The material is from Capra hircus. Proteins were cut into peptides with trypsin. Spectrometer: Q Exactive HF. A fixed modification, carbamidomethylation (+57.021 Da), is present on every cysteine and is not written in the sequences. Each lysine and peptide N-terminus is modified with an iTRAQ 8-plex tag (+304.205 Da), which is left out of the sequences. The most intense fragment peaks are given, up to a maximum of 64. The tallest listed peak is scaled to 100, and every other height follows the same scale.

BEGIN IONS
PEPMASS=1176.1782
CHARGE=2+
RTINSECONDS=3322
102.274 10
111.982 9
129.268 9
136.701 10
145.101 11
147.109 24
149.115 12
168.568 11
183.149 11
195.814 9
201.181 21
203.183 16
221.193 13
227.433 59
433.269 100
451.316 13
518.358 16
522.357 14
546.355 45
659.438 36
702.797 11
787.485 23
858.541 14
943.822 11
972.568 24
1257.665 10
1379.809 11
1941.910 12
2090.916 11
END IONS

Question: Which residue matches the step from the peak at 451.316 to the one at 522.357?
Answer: The separation is 71.041, consistent with alanine (A) at residue mass 71.037.

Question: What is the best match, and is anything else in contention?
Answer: QLLQANPILESFGNAK (99%)

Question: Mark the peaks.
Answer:
433.269	b(1)
546.355	b(2)
659.438	b(3)
972.568	b(6)
787.485	b(4)
518.358	a(2)
858.541	b(5)
522.357	y(2)
451.316	y(1)
1379.809	y(10)

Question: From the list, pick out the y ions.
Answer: y1, y2 and y10.